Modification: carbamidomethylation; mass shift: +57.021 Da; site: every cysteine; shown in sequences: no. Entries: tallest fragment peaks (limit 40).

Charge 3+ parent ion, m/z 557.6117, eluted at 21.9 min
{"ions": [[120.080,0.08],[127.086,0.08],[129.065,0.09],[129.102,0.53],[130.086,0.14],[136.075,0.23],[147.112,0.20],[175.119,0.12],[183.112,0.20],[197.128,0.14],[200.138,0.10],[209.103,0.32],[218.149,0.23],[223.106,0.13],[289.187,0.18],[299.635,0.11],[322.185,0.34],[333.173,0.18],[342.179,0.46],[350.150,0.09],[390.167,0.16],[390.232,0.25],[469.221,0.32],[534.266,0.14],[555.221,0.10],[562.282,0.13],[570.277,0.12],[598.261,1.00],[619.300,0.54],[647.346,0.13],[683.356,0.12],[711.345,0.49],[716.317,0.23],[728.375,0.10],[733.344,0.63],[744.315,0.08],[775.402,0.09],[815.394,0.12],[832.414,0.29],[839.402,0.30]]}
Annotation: y1-18 (129.102), y1-17 (130.086), y1 (147.112), y2-18 (200.138), b2 (209.103), y2 (218.149), y3 (289.187), b5^2+ (299.635), b3 (322.185), int(IM[Oxidation]E) (390.167), y4 (390.232), b4 (469.221), b5-64 (534.266), y6 (562.282), b5 (598.261), y7 (619.300), b6-64 (647.346), a6 (683.356), b6 (711.345), y8-17 (716.317), y8 (733.344), b7-64 (775.402), y9-17 (815.394), y9 (832.414), b7 (839.402)
Likeliest peptide: AHIM[Oxidation]EIQVNGGDTAAK
Probability correct: 99%
Modifications: oxidation on M4; Elemental formula: C69H115N21O25S; Error: +2.3 ppm; Intensity explained: 76%; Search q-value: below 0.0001; From protein: 60S ribosomal protein L3 (PHATR_13361, B5Y405); Order taken from the database: A1-H2, G11-D12

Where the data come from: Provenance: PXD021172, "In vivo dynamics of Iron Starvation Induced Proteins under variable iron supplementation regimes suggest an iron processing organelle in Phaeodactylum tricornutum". Biological source: Phaeodactylum tricornutum. Conditions of this sample: material: cells. The enzyme used for digestion was trypsin. Spectrometer: Q Exactive Plus.